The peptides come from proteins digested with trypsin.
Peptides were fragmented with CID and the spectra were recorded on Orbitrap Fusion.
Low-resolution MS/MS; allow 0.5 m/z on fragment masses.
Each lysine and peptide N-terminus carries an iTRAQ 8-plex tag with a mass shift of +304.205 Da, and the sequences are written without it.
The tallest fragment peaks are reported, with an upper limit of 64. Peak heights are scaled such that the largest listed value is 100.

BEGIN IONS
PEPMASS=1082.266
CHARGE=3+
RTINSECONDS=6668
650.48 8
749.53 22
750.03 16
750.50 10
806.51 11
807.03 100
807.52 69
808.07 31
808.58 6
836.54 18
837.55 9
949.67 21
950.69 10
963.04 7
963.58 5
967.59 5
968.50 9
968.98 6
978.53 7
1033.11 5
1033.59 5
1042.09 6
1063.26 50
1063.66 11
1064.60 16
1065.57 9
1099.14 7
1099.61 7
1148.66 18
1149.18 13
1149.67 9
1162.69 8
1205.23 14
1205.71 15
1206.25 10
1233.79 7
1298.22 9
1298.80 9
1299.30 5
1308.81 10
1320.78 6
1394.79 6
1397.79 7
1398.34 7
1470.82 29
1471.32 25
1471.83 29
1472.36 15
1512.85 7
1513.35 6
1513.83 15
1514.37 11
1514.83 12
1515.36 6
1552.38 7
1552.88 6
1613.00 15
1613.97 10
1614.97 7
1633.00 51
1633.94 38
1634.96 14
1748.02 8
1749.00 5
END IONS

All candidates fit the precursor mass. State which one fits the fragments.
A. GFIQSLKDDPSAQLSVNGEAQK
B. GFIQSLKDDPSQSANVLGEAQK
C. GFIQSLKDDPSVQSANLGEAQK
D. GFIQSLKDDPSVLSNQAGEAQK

B

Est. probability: 99%
Explained peaks:
y3 650.48
y5 836.54
y6 949.67
y8 1162.69
y10 1320.78
y13 1633.00
y14 1748.02
b8^2+ 749.53
b9 1613.00
b9^2+ 807.03
b12^2+ 963.04
b14^2+ 1042.09
b15^2+ 1099.14
b19^2+ 1298.22
b21^2+ 1397.79
b14-H2O^2+ 1033.11
b9 isotope 1613.97
y13 isotope 1633.94
y14 isotope 1749.00